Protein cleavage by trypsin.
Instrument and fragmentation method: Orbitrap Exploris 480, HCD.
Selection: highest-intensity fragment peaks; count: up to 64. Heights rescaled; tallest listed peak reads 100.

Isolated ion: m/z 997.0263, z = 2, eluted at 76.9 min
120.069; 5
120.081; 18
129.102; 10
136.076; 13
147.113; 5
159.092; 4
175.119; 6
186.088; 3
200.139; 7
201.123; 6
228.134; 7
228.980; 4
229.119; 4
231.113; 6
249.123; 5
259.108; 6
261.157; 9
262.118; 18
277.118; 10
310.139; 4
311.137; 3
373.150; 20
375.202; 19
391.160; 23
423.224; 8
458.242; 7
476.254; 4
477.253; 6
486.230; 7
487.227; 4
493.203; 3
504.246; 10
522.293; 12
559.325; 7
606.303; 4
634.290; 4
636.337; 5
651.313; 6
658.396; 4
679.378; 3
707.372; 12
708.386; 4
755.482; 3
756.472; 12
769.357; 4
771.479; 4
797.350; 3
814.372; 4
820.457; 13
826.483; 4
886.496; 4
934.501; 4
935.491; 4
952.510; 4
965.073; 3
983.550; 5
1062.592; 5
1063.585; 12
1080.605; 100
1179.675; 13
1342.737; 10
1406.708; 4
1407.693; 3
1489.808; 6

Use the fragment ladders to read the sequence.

With m/z 997.0263 and charge 2+, the precursor has a neutral mass of 1992.038 Da.

y series | from C-terminus | start H2O + H+ (19.018):
y1 147.113: +128.095 = K
y2 261.157: +114.044 = N
y? 559.325: +298.168 = a gap, left open
y? 658.396: +99.071 = V
y? 771.479: +113.083 = L/I
y? 886.496: +115.017 = D
y? 983.550: +97.054 = P
y? 1080.605: +97.055 = P
y? 1179.675: +99.070 = V
y? 1342.737: +163.062 = Y
y? 1489.808: +147.071 = F
MH+ exceeds the last y ion by 503.24, corresponding to a gap, left open

b ladder (N-terminus first), start = proton (1.007):
b2 277.118: +276.111 = a gap that may be E + F (this step gives no order)
b3 391.160: +114.042 = N
b4 504.246: +113.086 = L/I
b5 651.313: +147.067 = F
b6 814.372: +163.059 = Y

Putting the steps together: (276.111 Da)NLFYVPPDLV(298.168 Da)NK. This is not a full sequence. Any L could be I.

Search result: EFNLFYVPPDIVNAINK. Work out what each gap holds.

EF accounts for the 276.111 gap (calc. 276.111).
NAI accounts for the 298.168 gap (calc. 298.164).
Calculated mass 1992.036 Da; observed 1992.038 Da.

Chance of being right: 99%
Peak labels:
120.08	imm(F)
129.10	y1-H2O
136.08	imm(Y)
147.11	y1
186.09	internal NA
200.14	internal NL-CO
201.12	internal DI-CO
228.13	internal NL
229.12	internal DI
249.12	a2
259.11	b2-H2O
261.16	y2
262.12	internal FN
277.12	b2
310.14	internal PPD
311.14	internal FY
373.15	b3-H2O
375.20	internal FNL
391.16	b3
423.22	internal PPDI
476.25	a4
486.23	b4-H2O
487.23	b4-NH3
504.25	b4
522.29	internal PPDIV
559.33	y5
634.29	b5-NH3
636.34	internal PPDIVN
651.31	b5
658.40	y6
771.48	y7
797.35	b6-NH3
814.37	b6
886.50	y8
983.55	y9
1062.59	y10-H2O
1063.59	y10-NH3
1080.61	y10
1179.68	y11
1342.74	y12
1489.81	y13